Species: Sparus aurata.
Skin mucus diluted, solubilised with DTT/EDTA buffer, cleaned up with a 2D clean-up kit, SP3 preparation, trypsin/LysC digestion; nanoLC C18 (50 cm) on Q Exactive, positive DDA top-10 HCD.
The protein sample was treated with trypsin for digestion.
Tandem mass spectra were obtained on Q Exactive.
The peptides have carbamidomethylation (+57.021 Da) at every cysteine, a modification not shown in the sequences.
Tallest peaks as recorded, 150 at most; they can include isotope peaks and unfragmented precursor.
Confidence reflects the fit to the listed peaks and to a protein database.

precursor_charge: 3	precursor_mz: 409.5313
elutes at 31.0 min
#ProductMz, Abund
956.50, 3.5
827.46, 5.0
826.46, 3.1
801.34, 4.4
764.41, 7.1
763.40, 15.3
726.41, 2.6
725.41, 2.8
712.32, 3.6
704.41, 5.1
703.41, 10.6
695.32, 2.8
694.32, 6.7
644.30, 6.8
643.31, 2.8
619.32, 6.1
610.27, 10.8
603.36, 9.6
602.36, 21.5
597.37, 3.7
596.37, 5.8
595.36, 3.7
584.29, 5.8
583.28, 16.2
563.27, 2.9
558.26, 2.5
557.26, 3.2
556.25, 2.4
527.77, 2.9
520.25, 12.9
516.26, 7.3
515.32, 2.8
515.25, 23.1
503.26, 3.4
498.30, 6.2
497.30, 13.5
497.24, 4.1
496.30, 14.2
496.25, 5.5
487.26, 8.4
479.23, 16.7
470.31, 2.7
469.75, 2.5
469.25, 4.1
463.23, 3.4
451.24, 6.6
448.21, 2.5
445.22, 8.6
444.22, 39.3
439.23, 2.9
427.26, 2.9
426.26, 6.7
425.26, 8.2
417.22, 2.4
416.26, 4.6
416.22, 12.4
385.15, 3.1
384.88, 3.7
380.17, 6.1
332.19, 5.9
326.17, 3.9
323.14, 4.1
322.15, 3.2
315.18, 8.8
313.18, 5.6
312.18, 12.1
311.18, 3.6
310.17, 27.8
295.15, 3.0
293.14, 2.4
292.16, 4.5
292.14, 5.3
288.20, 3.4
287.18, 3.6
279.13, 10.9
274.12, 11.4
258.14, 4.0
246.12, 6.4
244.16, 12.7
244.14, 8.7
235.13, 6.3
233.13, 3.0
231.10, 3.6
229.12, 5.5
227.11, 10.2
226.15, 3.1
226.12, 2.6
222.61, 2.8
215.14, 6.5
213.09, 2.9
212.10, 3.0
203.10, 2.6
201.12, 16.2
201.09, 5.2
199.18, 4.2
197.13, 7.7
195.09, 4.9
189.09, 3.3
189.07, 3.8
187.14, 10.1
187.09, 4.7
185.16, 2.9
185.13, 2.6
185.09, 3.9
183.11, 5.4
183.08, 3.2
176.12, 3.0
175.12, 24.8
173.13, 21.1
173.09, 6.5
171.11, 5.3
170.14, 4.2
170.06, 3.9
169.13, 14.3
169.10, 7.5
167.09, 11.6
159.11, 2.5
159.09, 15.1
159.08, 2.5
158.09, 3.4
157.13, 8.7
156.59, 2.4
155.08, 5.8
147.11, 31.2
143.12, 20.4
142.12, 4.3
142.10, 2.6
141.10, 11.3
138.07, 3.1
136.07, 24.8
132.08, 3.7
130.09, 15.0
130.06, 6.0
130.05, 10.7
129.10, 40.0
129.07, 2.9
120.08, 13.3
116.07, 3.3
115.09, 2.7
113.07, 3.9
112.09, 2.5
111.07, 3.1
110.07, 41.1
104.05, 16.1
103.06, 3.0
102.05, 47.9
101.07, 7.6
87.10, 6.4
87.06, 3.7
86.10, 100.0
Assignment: SRAEAESWYK
Probability correct: 0.99
Alternative assignments: none found
Mass error: -0.6 ppm | Matched intensity: 32% | Bonds covered: 8 of 9 | Residues the ladder does not order: S1-R2
Assignments:
immonium E	102.05
immonium E iso1	103.06
immonium R-NH3	112.09
y1-H2O+	129.10
y1-NH3+	130.09
immonium Y	136.07
y1+	147.11
b3++	158.09
immonium W	159.09
b4++	222.61
b2-NH3+	227.11
b2+	244.14
a3+	287.18
y2-H2O+	292.16
y2+	310.17
y2+ iso1	311.18
b3+	315.18
a4+	416.22
a4+ iso1	417.22
b4+	444.22
b4+ iso1	445.22
a5+	487.26
y3+	496.25
b5-H2O+	497.24
b5+	515.25
b5+ iso1	516.26
y4+	583.28
y4+ iso1	584.29
b6+	644.30
y5-H2O+	694.32
y5-H2O+ iso1	695.32
y5+	712.32